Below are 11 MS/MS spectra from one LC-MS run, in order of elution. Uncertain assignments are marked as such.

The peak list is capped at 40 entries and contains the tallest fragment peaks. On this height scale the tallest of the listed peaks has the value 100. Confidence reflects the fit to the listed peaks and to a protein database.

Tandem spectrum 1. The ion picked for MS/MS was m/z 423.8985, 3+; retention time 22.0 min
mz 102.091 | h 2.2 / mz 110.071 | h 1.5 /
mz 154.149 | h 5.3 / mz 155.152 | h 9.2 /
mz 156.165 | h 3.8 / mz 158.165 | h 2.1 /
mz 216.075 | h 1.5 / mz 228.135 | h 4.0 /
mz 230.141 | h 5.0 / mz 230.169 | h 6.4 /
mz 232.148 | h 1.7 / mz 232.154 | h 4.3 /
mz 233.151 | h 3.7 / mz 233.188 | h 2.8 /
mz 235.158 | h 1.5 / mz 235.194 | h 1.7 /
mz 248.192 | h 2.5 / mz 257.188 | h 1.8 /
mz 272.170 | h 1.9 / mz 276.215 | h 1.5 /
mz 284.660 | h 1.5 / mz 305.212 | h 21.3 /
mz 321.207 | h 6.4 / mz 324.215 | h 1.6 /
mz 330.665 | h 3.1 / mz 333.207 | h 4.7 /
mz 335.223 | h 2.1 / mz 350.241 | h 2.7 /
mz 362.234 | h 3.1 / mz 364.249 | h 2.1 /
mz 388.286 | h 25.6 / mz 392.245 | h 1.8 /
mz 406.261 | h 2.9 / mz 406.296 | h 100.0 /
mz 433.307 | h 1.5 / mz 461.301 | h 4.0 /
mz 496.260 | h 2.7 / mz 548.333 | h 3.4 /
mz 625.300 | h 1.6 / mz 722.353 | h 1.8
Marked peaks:
tag ion 305.212
b2 461.301
b3 548.333
b1 362.234
y4 496.260
y2 272.170
y6 722.353
y5 625.300
a2 433.307
imm H 110.071
Match: [TMTpro]-GVSPESHPR (90%)
PTMs: a TMTpro tag on the N-terminus | Mass error: -4.8 ppm | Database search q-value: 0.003 | Measured neutral mass: 1268.674 Da | Cleavage: one end was not made by the enzyme

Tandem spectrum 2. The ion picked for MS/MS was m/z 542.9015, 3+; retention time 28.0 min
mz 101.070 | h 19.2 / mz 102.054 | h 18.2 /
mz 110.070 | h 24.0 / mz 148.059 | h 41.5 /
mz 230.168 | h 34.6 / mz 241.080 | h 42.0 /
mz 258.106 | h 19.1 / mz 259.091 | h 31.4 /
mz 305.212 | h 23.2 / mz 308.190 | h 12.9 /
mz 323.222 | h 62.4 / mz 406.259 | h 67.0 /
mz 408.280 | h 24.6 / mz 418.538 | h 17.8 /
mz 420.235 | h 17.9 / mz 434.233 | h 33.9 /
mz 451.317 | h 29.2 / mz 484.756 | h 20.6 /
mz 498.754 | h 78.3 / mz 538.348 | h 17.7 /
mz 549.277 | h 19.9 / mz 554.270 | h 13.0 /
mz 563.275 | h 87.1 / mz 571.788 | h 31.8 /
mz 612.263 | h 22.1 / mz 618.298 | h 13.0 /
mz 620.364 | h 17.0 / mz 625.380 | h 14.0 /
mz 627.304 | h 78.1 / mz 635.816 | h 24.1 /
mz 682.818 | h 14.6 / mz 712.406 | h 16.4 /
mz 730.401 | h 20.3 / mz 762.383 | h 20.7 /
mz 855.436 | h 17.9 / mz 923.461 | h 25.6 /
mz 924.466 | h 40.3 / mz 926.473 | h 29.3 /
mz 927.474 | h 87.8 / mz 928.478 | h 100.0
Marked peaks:
b8-H3PO4^2 563.275
b7-H3PO4^2 498.754
b9-H3PO4^2 627.304
b1 406.259
y1 148.059
b6-H3PO4^2 434.233
y2-NH3 259.091
imm H 110.070
tag ion 305.212
b8^2 612.263
b5-H3PO4 730.401
imm Q 101.070
y2-H2O 258.106
imm E 102.054
Match: [TMTpro]-TPSAS[Phospho]HEEQQE (65%) or [TMTpro]-TPS[Phospho]ASHEEQQE (30%)
The fragments leave the site open.
Measured neutral mass: 1625.683 Da

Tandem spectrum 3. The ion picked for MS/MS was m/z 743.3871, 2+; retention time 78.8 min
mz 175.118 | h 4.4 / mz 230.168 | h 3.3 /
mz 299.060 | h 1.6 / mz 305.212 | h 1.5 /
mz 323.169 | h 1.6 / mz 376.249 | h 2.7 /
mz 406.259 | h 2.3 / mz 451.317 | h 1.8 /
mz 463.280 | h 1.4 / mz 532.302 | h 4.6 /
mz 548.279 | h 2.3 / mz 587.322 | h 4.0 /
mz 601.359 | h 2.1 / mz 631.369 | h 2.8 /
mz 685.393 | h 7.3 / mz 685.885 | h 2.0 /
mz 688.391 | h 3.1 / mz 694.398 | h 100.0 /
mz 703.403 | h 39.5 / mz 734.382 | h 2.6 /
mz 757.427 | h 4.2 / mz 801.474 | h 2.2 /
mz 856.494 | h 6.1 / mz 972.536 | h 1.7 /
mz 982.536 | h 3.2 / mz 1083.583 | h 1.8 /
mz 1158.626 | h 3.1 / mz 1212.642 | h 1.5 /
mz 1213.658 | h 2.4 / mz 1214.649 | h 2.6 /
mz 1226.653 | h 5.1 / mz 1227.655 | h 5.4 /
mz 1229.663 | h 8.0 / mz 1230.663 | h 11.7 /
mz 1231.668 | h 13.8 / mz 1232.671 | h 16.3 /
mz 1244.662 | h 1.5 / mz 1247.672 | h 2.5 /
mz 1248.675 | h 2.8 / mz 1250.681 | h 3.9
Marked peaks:
p-H3PO4^2 694.398
y8 856.494
b3-H3PO4 532.302
y1 175.118
y7 757.427
y5 587.322
y10-H3PO4 982.536
b5-H3PO4 688.391
b4-H3PO4 631.369
p-H2O^2 734.382
b1 406.259
b6-H3PO4 801.474
b8-H3PO4 972.536
tag ion 305.212
b2 463.280
Match: [TMTpro]-TGS[Phospho]VGIGNLQR (99%)
PTMs: a TMTpro tag on the N-terminus and phosphorylation on S3 | Mass error: -5.1 ppm | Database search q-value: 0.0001 | Measured neutral mass: 1484.760 Da

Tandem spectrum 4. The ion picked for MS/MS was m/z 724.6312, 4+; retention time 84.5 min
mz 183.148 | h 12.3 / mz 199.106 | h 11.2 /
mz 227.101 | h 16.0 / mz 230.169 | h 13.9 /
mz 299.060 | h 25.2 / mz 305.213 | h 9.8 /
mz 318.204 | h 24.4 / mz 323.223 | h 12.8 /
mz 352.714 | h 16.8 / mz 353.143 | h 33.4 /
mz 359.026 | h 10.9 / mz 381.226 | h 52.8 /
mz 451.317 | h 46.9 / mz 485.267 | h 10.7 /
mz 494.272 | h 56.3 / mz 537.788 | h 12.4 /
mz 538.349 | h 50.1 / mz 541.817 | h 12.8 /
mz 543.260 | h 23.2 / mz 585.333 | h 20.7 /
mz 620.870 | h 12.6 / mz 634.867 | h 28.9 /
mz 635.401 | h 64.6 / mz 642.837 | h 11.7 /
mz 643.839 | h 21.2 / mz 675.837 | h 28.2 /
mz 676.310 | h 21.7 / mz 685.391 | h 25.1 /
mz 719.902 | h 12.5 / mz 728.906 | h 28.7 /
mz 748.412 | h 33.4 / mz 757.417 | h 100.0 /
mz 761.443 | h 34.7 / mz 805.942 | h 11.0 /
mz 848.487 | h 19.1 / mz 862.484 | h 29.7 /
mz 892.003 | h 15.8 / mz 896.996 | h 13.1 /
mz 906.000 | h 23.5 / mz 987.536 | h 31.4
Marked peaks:
b9^2 757.417
y3 635.401
y7-H3PO4^2 494.272
y5-H3PO4^2 381.226
y2 538.349
y1 451.317
y5-H3PO4 761.443
b9-H2O^2 748.412
y7-H3PO4 987.536
b11^2 862.484
b6^2 634.867
b8^2 728.906
b7^2 685.391
y3^2 318.204
b12^2 906.000
y7^2 543.260
b5^2 585.333
y4-H3PO4^2 352.714
int PE 227.101
b12-H2O^2 896.996
b4^2 541.817
b8-H2O^2 719.902
y8-H3PO4^2 537.788
int PE-CO 199.106
b10^2 805.942
tag ion 305.213
Match: [TMTpro]-DK[TMTpro]TESVTSGPLSPEGS[Phospho]PSK[TMTpro] (99%)
PTMs: a TMTpro tag on the N-terminus, a TMTpro tag on K2, phosphorylation on S16 and a TMTpro tag on K19 | Mass error: -4.8 ppm | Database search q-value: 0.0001 | Measured neutral mass: 2894.496 Da

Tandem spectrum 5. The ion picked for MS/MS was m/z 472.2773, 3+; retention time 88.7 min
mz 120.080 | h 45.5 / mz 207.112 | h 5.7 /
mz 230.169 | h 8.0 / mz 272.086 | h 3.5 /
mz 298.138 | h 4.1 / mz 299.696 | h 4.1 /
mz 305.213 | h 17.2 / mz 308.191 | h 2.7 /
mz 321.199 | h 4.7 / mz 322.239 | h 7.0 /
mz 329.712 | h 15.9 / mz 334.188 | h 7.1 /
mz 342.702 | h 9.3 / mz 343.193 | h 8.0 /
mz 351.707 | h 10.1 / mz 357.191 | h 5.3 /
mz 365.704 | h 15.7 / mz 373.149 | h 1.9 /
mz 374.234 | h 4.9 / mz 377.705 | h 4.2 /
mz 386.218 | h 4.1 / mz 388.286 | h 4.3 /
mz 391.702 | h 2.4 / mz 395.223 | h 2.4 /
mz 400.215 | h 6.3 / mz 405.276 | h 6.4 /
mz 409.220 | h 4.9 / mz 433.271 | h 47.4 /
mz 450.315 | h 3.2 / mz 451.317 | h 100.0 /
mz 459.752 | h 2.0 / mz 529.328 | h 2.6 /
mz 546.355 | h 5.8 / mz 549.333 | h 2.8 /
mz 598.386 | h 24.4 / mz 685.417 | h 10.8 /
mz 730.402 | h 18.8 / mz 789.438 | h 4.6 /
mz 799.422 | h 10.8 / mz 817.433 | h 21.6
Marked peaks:
y1 451.317
b1 433.271
imm F 120.080
y2 598.386
b5 817.433
b4 730.402
tag ion 305.213
y3 685.417
b5-H2O 799.422
a1 405.276
b2 546.355
a5 789.438
int LS[Dehydrated]D 298.138
y2^2 299.696
int S[Dehydrated]DS 272.086
b2-NH3 529.328
Match: [TMTpro]-QLS[Dehydrated]DSFK[TMTpro] (85%) or something unlisted (15%)
PTMs: a TMTpro tag on the N-terminus, dehydration on S3 and a TMTpro tag on K7 | Mass error: -0.9 ppm | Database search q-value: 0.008 | Measured neutral mass: 1413.810 Da

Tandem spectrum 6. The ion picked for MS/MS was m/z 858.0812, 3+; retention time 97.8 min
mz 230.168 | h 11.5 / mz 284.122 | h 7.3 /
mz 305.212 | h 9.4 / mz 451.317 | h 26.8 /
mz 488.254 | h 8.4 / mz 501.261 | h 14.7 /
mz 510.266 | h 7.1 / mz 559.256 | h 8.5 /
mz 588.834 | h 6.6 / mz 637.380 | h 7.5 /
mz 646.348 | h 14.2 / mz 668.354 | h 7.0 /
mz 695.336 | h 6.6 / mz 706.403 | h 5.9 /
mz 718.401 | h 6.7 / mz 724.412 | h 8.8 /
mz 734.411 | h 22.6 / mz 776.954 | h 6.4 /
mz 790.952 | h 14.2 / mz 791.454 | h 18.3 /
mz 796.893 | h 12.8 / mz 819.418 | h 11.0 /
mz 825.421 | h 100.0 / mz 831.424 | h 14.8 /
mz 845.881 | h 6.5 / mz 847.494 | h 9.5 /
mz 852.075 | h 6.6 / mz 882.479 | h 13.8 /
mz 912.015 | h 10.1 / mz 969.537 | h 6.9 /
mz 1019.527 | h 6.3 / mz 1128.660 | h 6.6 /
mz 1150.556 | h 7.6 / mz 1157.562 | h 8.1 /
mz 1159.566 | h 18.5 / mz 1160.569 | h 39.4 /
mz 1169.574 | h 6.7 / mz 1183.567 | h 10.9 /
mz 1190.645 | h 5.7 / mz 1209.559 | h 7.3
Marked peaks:
p-H3PO4^3 825.421
y1 451.317
b9-H3PO4^2 646.348
y6 882.479
b12-H3PO4^2 796.893
y9 1183.567
tag ion 305.212
y4 724.412
y3 637.380
b3 668.354
b9^2 695.336
b8-H3PO4^2 588.834
p-H2O^3 852.075
b12^2 845.881
y4-H2O 706.403
Match: [TMTpro]-SFEILRGS[Phospho]DGEDSASGEK[TMTpro] (75%) or something unlisted (25%)
Measured neutral mass: 2571.222 Da

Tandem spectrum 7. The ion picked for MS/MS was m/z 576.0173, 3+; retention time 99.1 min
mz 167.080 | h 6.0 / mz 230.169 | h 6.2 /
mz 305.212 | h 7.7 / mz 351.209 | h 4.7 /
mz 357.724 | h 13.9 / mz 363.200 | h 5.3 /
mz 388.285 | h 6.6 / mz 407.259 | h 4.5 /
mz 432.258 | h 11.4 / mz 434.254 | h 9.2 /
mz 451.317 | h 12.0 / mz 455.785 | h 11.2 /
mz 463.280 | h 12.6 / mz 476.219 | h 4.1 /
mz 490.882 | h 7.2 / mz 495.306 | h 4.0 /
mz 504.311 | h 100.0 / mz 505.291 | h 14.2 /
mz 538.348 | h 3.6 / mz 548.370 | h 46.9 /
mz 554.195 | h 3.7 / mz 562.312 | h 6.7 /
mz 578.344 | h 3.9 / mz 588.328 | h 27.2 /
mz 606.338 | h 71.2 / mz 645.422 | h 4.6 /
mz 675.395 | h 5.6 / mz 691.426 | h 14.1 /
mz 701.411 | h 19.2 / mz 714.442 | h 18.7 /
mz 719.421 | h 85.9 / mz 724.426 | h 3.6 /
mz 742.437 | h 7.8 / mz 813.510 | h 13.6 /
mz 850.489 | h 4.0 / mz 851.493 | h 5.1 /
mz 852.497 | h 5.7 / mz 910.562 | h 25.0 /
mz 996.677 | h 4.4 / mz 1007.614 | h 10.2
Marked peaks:
y7^2 504.311
b4 719.421
b3 606.338
y2 548.370
b3-H2O 588.328
y6 910.562
b4-H2O 701.411
y4 714.442
b2 505.291
a4 691.426
y4^2 357.724
y5 813.510
y1 451.317
y6^2 455.785
y7 1007.614
b1 434.254
tag ion 305.212
int S[Dehydrated]P 167.080
int PPVS[Dehydrated] 363.200
y3 645.422
y5^2 407.259
y7-H2O^2 495.306
a3 578.344
Match: [TMTpro]-EATLPPVS[Dehydrated]PPK[TMTpro] (90%)
PTMs: a TMTpro tag on the N-terminus, dehydration on S8 and a TMTpro tag on K11 | Mass error: -1.2 ppm | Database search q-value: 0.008 | Measured neutral mass: 1725.030 Da

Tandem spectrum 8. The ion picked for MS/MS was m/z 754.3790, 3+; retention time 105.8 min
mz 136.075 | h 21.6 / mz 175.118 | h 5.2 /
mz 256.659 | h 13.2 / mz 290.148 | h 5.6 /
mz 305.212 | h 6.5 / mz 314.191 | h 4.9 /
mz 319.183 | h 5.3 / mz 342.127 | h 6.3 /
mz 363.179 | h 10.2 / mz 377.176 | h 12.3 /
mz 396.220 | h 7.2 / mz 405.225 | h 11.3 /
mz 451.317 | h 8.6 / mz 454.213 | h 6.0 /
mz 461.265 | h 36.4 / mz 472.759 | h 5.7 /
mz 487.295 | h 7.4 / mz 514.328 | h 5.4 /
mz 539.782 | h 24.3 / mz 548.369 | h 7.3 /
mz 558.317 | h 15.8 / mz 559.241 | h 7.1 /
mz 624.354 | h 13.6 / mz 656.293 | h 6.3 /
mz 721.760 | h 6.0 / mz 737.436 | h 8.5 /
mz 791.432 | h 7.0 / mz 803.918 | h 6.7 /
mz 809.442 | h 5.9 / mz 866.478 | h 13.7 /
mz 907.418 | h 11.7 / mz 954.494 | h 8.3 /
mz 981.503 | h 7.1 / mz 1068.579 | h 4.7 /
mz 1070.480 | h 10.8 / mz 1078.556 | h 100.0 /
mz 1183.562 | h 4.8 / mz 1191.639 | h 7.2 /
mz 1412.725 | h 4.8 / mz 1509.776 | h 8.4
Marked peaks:
y9 1078.556
b2-H3PO4 461.265
y9^2 539.782
imm Y 136.075
b3-H3PO4 558.317
y7 866.478
y5 624.354
b6 907.418
b7 1070.480
y6 737.436
y4 487.295
y10 1191.639
b2 559.241
y8 981.503
tag ion 305.212
b3 656.293
int PDE 342.127
b6-H3PO4 809.442
y1 175.118
b8 1183.562
Match: [TMTpro]-SS[Phospho]PPPGYIPDELHQIAR (75%) or [TMTpro]-S[Phospho]SPPPGYIPDELHQIAR (20%)
The fragments leave the site open.
Measured neutral mass: 2260.115 Da

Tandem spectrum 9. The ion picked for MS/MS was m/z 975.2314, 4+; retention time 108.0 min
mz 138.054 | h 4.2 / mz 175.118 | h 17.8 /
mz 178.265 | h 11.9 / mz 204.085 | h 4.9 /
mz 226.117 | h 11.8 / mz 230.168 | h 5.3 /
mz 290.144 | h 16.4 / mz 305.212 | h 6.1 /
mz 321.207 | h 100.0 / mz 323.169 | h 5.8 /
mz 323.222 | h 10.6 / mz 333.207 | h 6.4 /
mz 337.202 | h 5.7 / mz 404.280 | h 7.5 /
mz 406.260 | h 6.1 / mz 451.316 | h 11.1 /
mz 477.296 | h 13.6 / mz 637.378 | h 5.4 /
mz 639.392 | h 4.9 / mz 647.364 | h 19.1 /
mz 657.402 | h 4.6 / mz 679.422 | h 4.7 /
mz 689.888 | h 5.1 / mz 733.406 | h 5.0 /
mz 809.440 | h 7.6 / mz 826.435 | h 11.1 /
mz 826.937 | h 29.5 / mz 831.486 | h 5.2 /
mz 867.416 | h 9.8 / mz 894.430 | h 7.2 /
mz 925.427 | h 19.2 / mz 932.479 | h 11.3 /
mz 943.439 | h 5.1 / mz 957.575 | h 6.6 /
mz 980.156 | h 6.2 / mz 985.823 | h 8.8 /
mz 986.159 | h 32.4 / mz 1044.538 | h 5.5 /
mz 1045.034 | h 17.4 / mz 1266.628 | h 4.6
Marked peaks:
b6-H2O 925.427
b4-H3PO4 647.364
y1 175.118
y19^2 1045.034
y2 290.144
b2 477.296
y17^2 932.479
y15^2 826.435
y28^3 985.823
b1 406.260
tag ion 305.212
int PPQ 323.169
y12^2 689.888
b6 943.439
y13^2 733.406
y24^2 1266.628
Match: [TMTpro]-TAS[Phospho]TPTPPQTGGSLEPQPN[Deamidated]GESPQVAVIIRPDDR (90%)
PTMs: a TMTpro tag on the N-terminus, phosphorylation on S3 and deamidation on N19 | Mass error: -3.9 ppm | Measured neutral mass: 3896.896 Da

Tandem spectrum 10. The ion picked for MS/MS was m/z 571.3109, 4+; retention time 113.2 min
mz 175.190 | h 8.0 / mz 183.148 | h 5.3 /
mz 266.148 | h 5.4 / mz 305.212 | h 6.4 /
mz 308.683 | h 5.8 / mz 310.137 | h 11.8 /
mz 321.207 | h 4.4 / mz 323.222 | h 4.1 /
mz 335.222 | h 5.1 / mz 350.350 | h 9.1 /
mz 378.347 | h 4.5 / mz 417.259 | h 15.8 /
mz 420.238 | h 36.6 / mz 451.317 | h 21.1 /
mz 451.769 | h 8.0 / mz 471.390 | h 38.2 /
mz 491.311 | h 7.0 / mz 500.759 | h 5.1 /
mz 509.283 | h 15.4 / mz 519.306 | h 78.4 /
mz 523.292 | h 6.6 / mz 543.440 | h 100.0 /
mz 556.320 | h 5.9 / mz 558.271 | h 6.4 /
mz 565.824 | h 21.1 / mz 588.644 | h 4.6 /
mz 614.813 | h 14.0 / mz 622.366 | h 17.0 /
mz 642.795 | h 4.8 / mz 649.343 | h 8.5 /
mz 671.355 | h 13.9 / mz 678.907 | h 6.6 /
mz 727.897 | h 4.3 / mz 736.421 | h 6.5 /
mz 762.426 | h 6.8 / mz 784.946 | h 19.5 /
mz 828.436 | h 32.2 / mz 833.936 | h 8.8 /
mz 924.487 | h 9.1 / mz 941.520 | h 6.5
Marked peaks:
b2 519.306
b1 420.238
b5 828.436
y7-H3PO4^2 565.824
y1 451.317
y11-H3PO4^2 784.946
y8-H3PO4^2 622.366
y4^2 417.259
y6-H3PO4^2 509.283
y7^2 614.813
y8^2 671.355
int PPD 310.137
y11^2 833.936
y5-H3PO4^2 451.769
a2 491.311
y9-H3PO4^2 678.907
y10-H3PO4^2 736.421
b6 941.520
y6^2 558.271
tag ion 305.212
y5^2 500.759
y12^3 588.644
y9^2 727.897
Match: [TMTpro]-DVPPDILLDS[Phospho]PERK[TMTpro] (98%)
PTMs: a TMTpro tag on the N-terminus, phosphorylation on S10 and a TMTpro tag on K14 | Mass error: -3.1 ppm | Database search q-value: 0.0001 | Measured neutral mass: 2281.214 Da

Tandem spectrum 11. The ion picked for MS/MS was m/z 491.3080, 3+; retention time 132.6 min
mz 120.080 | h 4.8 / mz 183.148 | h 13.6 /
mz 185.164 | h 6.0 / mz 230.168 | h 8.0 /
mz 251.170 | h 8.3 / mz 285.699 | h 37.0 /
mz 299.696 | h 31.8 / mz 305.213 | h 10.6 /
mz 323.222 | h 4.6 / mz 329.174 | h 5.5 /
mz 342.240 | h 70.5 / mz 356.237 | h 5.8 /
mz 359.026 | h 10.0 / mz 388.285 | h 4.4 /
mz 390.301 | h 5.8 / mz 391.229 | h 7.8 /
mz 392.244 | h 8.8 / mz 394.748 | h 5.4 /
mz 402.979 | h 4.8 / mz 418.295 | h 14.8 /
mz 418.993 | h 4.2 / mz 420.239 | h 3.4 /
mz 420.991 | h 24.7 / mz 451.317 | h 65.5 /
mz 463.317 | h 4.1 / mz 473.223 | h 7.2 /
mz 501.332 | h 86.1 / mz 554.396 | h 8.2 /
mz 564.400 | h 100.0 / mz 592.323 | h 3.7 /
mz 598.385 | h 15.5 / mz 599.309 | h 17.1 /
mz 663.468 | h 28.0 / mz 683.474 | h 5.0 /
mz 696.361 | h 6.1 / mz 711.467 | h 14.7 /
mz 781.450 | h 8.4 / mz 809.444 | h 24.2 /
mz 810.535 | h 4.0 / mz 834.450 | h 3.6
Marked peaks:
y2 564.400
b2-H3PO4 501.332
y1 451.317
y3 663.468
b4 809.444
b2 599.309
b3-H3PO4 598.385
b1 418.295
b4-H3PO4 711.467
tag ion 305.213
a4 781.450
b3 696.361
a1 390.301
b5-H3PO4 810.535
Match: [TMTpro]-LT[Phospho]PLVLK[TMTpro] (98%)
PTMs: a TMTpro tag on the N-terminus, phosphorylation on T2 and a TMTpro tag on K7 | Mass error: -3.4 ppm | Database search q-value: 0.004 | Measured neutral mass: 1470.902 Da

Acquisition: Conditions of this sample: fraction: 7. Peptides were generated by digestion with trypsin. Fragmentation technique: HCD.